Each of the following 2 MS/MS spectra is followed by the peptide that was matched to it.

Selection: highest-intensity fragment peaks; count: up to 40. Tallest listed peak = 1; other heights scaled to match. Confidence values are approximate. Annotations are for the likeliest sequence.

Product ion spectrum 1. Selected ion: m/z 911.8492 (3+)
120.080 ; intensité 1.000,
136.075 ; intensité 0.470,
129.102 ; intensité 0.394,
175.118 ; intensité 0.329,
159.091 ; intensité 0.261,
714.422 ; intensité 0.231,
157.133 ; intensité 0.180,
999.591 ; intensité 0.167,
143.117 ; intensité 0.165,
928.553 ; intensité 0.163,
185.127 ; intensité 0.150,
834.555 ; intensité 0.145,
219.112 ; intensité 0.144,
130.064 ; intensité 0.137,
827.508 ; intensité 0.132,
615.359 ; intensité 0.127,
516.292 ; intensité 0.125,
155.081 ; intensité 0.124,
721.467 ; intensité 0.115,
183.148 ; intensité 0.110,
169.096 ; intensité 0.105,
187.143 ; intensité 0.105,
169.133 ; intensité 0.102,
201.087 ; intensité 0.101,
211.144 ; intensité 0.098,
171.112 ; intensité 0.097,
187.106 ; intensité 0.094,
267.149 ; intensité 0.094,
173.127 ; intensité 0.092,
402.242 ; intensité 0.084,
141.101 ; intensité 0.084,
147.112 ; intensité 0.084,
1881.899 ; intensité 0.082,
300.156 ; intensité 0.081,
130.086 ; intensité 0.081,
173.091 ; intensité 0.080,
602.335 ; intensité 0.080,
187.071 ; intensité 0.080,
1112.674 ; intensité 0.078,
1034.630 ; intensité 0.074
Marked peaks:
y1 +R	175.118
y3 +NI	402.242
y4 +N	516.292
y5 +V	615.359
y6 +V	714.422
y7 +L	827.508
y8 +T	928.553
y9 +A	999.591
y10 +L	1112.674
b7	721.467
b8 +I	834.555
b10 +AE	1034.630
Proposed peptides:
#1 AGRPLLIIAEDVDGEALATLVVNNIR isolated at M+1 | 0.90
Modified residues: none

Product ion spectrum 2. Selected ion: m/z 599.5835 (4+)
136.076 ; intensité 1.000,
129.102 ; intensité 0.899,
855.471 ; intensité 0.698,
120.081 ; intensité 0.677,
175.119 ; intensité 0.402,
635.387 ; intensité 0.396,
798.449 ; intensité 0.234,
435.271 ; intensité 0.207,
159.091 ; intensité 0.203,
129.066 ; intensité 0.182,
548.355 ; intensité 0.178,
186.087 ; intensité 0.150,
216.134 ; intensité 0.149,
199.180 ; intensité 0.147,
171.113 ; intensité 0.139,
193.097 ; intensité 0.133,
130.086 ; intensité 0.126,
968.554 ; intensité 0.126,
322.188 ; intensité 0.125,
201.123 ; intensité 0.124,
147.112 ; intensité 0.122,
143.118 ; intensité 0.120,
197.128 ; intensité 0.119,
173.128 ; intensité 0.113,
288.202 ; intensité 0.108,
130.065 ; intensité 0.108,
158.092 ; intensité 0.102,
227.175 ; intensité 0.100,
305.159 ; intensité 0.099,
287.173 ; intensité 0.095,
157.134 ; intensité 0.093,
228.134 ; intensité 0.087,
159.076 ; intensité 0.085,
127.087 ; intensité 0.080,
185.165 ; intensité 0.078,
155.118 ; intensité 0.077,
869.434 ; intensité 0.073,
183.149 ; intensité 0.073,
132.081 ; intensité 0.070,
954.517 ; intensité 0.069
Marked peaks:
y1 +R	175.119
y2 +F	322.188
y3 +L	435.271
y4 +L	548.355
y5 +S	635.387
y6 +Y	798.449
y7 +G	855.471
y8 +I	968.554
b2 +SK	216.134
b3 +A	287.173
y1-NH3	158.092
y2-NH3	305.159
GA internal	129.066
VA-CO internal	143.118
TG internal	159.076
VA internal	171.113
VT-CO internal	173.128
GQ internal	186.087
LL-CO internal	199.180
VT internal	201.123
LL internal	227.175
imm F	120.081
imm Y	136.076
Proposed peptides:
#1 SKAPMRVAVTGAAGQIGYSLLFR isolated at M+2 | 0.85
Modified residues: none

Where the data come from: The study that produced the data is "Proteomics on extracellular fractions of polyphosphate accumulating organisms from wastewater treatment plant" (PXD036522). An enrichment culture of polyphosphate accumulating organisms (dominated by Ca. Accumulibacter and Dechloromonas) was grown in an anaerobic-aerobic sequencing batch reactor simulating enhanced biological phosphate removal. The carbon source was switched to uniformly 13C-labelled acetate for 32 cycles (8 days), and biomass was sampled at the end of aerobic phases to follow 13C incorporation into extracellular polymeric substance proteins and estimate protein turnover. Experimental condition: organism: polyphosphate accumulating organism enrichment (Ca. Accumulibacter, Dechloromonas); material: extracellular polymeric substances of enrichment biomass; treatment: 13C-acetate labelling; medium: mineral medium with acetate and yeast extract; setting: anaerobic-aerobic sequencing batch reactor, end of aerobic phase; extract: alkaline EPS extraction (0.1 M NaOH, 80 °C). Digestion protease: trypsin. The spectra come from Q Exactive, and fragmentation was by HCD.